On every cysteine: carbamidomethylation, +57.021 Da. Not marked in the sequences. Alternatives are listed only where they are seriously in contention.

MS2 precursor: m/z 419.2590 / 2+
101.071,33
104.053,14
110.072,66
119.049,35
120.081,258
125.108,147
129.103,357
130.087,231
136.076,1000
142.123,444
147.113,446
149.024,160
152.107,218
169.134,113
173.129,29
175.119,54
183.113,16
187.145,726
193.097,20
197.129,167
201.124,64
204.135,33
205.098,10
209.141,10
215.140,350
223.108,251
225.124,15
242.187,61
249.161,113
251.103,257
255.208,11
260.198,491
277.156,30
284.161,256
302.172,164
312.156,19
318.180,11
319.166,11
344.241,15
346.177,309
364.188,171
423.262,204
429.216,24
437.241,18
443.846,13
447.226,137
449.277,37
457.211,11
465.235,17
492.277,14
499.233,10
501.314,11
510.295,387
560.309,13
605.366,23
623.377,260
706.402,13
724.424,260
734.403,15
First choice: LTLSYLK (near certain, 99%)
Modifications: none
Formula: C40H68N8O11
Theoretical neutral mass: 836.5008 Da
Precursor error: +3.2 ppm
Bond coverage: 6 of 6
Explained peaks:
101.071,33 <n/a>
104.053,14 <n/a>
110.072,66 <n/a>
119.049,35 <n/a>
120.081,258 <n/a>
125.108,147 <n/a>
129.103,357 <y1-18>
130.087,231 <y1-17>
136.076,1000 <immonium Y>
142.123,444 <n/a>
147.113,446 <y1>
149.024,160 <n/a>
152.107,218 <n/a>
169.134,113 <n/a>
173.129,29 <internal LS-28>
175.119,54 <n/a>
183.113,16 <internal LS-18>
187.145,726 <a2>
193.097,20 <n/a>
197.129,167 <b2-18>
201.124,64 <internal LS>
204.135,33 <n/a>
205.098,10 <n/a>
209.141,10 <n/a>
215.140,350 <b2>
223.108,251 <internal SY-28>
225.124,15 <n/a>
242.187,61 <y2-18>
249.161,113 <internal YL-28>
251.103,257 <internal SY>
255.208,11 <n/a>
260.198,491 <y2>
277.156,30 <internal YL>
284.161,256 <internal TLS-18>
302.172,164 <internal TLS>
312.156,19 <n/a>
318.180,11 <n/a>
319.166,11 <n/a>
344.241,15 <n/a>
346.177,309 <internal LSY-18>
364.188,171 <internal LSY>
423.262,204 <y3>
429.216,24 <n/a>
437.241,18 <n/a>
443.846,13 <n/a>
447.226,137 <n/a>
449.277,37 <n/a>
457.211,11 <n/a>
465.235,17 <internal TLSY>
492.277,14 <y4-18>
499.233,10 <n/a>
501.314,11 <n/a>
510.295,387 <y4>
560.309,13 <b5-18>
605.366,23 <y5-18>
623.377,260 <y5>
706.402,13 <n/a>
724.424,260 <y6>
734.403,15 <n/a>

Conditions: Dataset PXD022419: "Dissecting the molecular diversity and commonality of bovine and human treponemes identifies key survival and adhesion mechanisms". Conditions of this sample: material: cell pellet. Enzymatic digestion was performed using trypsin. Instrument used: Q Exactive.